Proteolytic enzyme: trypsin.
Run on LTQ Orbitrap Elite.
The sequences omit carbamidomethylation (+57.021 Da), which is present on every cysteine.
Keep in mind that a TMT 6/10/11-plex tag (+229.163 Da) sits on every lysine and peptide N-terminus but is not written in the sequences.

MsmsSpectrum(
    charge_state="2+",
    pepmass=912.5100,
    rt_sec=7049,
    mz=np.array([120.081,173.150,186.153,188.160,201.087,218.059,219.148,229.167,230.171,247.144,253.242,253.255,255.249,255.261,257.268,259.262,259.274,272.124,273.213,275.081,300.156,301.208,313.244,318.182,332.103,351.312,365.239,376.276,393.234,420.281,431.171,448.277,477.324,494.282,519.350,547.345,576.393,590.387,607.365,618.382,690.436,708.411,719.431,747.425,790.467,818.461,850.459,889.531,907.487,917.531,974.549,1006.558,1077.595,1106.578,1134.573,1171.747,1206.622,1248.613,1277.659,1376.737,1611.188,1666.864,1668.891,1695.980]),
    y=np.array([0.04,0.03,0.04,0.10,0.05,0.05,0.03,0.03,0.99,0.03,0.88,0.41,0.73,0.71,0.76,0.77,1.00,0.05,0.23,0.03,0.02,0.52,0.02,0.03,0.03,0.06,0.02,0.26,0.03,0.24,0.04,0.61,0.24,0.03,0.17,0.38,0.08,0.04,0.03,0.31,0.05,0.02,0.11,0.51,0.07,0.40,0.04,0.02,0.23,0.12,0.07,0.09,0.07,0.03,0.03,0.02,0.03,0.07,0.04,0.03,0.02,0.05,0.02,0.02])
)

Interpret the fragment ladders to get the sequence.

Neutral mass 1823.005 Da (precursor m/z 912.5100, 2+).

The y series goes from the C-terminus, and its starting value is water plus a proton (19.018):
y1 376.276: +357.258 = K(+229.16)
y2 477.324: +101.048 = T
y3 576.393: +99.069 = V
y4 690.436: +114.043 = N
y5 850.459: +160.023 = C(+57.02)
y6 907.487: +57.028 = G
y7 1006.558: +99.071 = V
y8 1077.595: +71.037 = A
y 1376.737: +299.142 = residues not identified by this step
Delta (MH+ - last y): 447.28 = tentatively A + F, after taking off the terminal +229.16, order unknown

b ions, from the N-terminus, starting at a proton (1.007):
b1 301.208: +300.201 = A with the terminal +229.16
b2 448.277: +147.069 = F
b3 547.345: +99.068 = V
b4 618.382: +71.037 = A
b5 747.425: +129.043 = E
b6 818.461: +71.036 = A
b7 917.531: +99.070 = V
b8 974.549: +57.018 = G
b9 1134.573: +160.024 = C(+57.02)

Peptide matched to the spectrum: AFVAEAVGCNVTK, computed mass 1823.002 Da.

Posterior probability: 99%
Assigned peaks:
376.276	y1
477.324	y2
576.393	y3
690.436	y4
850.459	y5
907.487	y6
1006.558	y7
1077.595	y8
1376.737	y11
301.208	b1
448.277	b2
547.345	b3
618.382	b4
747.425	b5
818.461	b6
917.531	b7
974.549	b8
1134.573	b9
273.213	a1
420.281	a2
519.350	a3
590.387	a4
719.431	a5
790.467	a6
889.531	a7
272.124	internal AEA
300.156	internal VAE
318.182	internal FVA
332.103	internal GCN
431.171	internal VGCN
120.081	F immonium
230.171	tag ion